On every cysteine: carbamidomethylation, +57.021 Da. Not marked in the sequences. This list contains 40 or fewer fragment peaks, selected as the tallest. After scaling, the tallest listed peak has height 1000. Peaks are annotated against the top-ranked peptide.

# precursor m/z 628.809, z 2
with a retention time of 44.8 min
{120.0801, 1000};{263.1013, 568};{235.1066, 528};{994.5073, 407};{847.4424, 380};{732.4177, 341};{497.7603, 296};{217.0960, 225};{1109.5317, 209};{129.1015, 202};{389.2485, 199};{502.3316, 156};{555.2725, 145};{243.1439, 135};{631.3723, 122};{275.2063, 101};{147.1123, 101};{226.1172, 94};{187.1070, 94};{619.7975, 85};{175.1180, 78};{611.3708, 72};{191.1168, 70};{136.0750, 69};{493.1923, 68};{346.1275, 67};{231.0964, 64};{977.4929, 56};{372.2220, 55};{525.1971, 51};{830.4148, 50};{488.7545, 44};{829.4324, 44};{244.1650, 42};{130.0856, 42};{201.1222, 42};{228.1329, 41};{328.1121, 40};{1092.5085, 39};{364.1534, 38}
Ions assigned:
mz,ion
147.1123,y(1)+
275.2063,y(2)+
389.2485,y(3)+
502.3316,y(4)+
631.3723,y(5)+
732.4177,y(6)+
847.4424,y(7)+
994.5073,y(8)+
497.7603,y(8)++
1109.5317,y(9)+
555.2725,y(9)++
263.1013,b(2)+
525.1971,b(4)+
129.1015,y(1)-H2O+
130.0856,y(1)-NH3+
372.2220,y(3)-NH3+
829.4324,y(7)-H2O+
830.4148,y(7)-NH3+
977.4929,y(8)-NH3+
488.7545,y(8)-H2O++
235.1066,a(2)+
619.7975,precursor-H2O++
228.1329,internal IN
231.0964,internal TE
243.1439,internal NK
493.1923,internal FDTE
120.0801,F immonium
Putative IDs:
1. FDFDTEINKK 0.99
Formula: C57H85N13O19; Cleavages seen: 9 of 9; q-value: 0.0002; Precursor neutral mass: 1255.603 Da; Order taken from the database: none

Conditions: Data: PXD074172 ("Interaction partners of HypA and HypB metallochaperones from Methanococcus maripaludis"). The sample under study is from Methanococcus maripaludis. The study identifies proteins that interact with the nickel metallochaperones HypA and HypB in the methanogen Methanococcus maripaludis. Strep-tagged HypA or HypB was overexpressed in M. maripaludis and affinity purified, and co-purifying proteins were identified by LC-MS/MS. Experimental condition: material: Strep-Tactin affinity-purified protein complexes. The proteins had been digested by trypsin. Acquisition instrument: Orbitrap Fusion Lumos.